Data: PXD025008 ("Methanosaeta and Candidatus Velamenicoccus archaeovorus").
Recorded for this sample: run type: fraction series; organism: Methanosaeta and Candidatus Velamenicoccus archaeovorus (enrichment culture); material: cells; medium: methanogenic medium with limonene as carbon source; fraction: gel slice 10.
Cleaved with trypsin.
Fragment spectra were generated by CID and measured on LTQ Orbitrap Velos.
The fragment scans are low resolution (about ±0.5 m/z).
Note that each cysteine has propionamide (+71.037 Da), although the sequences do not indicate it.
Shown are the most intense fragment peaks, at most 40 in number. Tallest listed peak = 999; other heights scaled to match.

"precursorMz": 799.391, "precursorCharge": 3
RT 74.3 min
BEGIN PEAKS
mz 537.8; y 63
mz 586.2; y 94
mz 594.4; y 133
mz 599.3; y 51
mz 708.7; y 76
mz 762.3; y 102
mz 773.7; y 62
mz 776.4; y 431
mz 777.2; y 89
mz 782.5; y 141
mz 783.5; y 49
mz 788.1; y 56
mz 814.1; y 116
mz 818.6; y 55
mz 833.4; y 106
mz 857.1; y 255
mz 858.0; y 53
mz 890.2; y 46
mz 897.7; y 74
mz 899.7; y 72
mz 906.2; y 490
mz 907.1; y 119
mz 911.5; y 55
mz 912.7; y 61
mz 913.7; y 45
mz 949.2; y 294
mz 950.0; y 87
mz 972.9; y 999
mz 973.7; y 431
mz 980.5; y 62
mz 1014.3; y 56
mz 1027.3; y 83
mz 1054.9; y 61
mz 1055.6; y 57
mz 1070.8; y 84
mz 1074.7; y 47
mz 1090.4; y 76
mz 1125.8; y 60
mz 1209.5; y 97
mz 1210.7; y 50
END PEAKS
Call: RPSEIAEQYLNDFAYFYAAK (near certain, 99%)
Mods: none
Neutral mass: 2395.151 Da
Stretches of unproven order: R1-Q8, N11-D12, Y17-A18
Assigned peaks: 537.8 b9++, 594.4 b10++, 599.3 y5, 762.3 y6, 782.5 b13++, 833.4 y7, 899.7 b15++, 911.5 b8, 972.9 b16++, 980.5 y8, 1090.4 b18++, 1125.8 b19++, 1209.5 y10, 1210.7 y10 iso1